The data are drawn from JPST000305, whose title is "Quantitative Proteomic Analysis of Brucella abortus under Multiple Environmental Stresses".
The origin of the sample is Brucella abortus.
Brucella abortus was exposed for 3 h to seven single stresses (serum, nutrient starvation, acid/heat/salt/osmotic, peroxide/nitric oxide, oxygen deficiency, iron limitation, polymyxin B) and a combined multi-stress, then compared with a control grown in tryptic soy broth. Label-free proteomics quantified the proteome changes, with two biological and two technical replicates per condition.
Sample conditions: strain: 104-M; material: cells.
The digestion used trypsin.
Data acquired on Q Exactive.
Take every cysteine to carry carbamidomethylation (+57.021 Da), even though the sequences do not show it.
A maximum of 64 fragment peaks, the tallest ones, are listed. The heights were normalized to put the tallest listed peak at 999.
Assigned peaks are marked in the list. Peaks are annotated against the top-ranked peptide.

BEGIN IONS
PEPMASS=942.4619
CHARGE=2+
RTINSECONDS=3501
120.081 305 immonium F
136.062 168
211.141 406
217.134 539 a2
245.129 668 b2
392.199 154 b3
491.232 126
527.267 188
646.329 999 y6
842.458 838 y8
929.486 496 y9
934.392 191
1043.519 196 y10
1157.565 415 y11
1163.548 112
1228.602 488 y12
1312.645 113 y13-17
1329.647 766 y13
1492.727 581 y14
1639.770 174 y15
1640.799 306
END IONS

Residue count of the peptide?
Residue count: 17.

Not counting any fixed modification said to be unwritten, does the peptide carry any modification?
No, none to report.

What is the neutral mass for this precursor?
1882.909 Da, i.e. (m/z − 1.00728) × 2.

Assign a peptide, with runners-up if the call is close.
FPFYTANNSPVPYGGPR (confidence 99%)